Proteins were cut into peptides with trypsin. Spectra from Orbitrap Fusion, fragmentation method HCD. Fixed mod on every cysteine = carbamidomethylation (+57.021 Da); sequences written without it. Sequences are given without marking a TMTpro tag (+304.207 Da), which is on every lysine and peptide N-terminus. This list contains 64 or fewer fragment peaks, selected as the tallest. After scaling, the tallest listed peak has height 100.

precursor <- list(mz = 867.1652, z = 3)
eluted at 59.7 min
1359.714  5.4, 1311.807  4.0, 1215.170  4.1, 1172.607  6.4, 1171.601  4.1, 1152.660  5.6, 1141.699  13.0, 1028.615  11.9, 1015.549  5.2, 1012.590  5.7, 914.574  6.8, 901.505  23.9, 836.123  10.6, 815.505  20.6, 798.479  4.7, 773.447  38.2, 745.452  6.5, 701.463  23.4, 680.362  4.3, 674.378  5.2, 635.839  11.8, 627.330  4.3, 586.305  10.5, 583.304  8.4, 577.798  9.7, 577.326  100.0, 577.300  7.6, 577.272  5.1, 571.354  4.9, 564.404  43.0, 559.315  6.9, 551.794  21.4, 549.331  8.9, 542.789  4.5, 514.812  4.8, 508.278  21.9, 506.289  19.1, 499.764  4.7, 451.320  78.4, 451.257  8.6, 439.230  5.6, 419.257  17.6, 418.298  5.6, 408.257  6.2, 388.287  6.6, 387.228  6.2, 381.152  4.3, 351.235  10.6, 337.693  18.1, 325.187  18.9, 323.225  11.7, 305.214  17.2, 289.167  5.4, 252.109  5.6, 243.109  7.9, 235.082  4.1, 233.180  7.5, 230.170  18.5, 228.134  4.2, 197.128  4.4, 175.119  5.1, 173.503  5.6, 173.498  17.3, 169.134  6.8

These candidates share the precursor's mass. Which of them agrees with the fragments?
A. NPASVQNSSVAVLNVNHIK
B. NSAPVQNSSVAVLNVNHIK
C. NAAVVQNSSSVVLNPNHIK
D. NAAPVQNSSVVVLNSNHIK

The peptide is NSAPVQNSSVAVLNVNHIK (B).

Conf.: 0.99
Annotated peaks: PV-CO internal (169.13); PV internal (197.13); VQ internal (228.13); QN internal (243.11); NH internal (252.11); whole tag (305.21); PVQ internal (325.19); y3++ (351.24); y4++ (408.26); b1 (419.26); PVQN internal (439.23); y1 (451.32); b2 (506.29); y6++ (514.81); a3 (549.33); b3-H2O (559.32); y2 (564.40); y7++ (571.35); b3 (577.33); b4 (674.38); y3 (701.46); a5 (745.45); b5 (773.45); y4-NH3 (798.48); y4 (815.51); b6 (901.51); y5 (914.57); b7 (1015.55); y6 (1028.62); y7 (1141.70); b9-H2O (1171.60); y9 (1311.81); b11 (1359.71)